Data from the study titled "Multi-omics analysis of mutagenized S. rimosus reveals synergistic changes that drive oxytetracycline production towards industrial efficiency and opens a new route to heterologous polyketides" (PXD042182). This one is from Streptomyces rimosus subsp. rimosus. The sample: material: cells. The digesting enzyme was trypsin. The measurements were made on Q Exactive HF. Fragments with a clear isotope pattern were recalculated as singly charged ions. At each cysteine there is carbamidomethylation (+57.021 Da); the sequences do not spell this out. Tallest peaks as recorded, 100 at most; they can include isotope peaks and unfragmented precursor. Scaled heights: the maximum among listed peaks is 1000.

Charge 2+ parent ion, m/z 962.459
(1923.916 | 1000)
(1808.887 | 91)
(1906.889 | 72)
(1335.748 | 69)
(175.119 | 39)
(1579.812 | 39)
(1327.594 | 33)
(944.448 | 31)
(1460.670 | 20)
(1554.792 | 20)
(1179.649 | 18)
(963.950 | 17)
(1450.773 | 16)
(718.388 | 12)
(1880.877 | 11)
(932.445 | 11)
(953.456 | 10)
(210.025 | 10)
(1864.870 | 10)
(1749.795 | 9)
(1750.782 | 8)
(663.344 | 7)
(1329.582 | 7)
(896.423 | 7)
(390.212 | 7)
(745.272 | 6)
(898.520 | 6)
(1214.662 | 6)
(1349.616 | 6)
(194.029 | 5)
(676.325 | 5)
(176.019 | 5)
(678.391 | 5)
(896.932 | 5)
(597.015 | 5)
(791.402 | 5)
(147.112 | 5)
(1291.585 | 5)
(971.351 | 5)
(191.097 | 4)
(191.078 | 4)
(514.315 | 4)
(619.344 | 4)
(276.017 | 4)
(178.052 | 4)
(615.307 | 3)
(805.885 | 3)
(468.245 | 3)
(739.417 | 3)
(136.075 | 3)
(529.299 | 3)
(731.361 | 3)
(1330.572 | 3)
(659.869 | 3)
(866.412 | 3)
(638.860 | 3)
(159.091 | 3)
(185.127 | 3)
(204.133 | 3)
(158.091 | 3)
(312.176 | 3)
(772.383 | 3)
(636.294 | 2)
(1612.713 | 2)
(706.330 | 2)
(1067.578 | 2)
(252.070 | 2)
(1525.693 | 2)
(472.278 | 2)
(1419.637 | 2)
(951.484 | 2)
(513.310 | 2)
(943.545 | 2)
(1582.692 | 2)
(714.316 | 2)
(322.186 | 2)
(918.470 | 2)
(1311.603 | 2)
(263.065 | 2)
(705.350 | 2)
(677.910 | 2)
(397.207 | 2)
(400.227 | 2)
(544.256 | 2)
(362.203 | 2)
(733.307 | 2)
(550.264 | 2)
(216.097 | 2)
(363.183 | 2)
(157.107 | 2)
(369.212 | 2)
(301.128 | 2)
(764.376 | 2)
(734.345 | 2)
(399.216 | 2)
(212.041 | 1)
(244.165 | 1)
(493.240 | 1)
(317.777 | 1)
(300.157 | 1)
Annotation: 1923.92 -> precursor, 1808.89 -> y16, 1335.75 -> y12, 175.12 -> y1, 1579.81 -> y14, 1179.65 -> y11, 1450.77 -> y13, 953.46 -> precursor-H2O++, 1749.80 -> b16, 745.27 -> b6, 739.42 -> y7, 659.87 -> y12-NH3++, 158.09 -> y1-NH3, 312.18 -> y2, 157.11 -> y1-H2O
Candidates, best first:
* DNDEDRPELTGLGISHR (good)
Modifications: none
Chemical formula: C78H126N26O31
Calculated mass: 1922.9082 Da
Intensity explained: 73%
Bond coverage: 8 of 16
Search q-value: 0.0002
Organism: Streptomyces rimosus
Observed mass: 1922.903 Da
Residues whose order the peaks leave open: N2-D3, P7-T10, G11-S15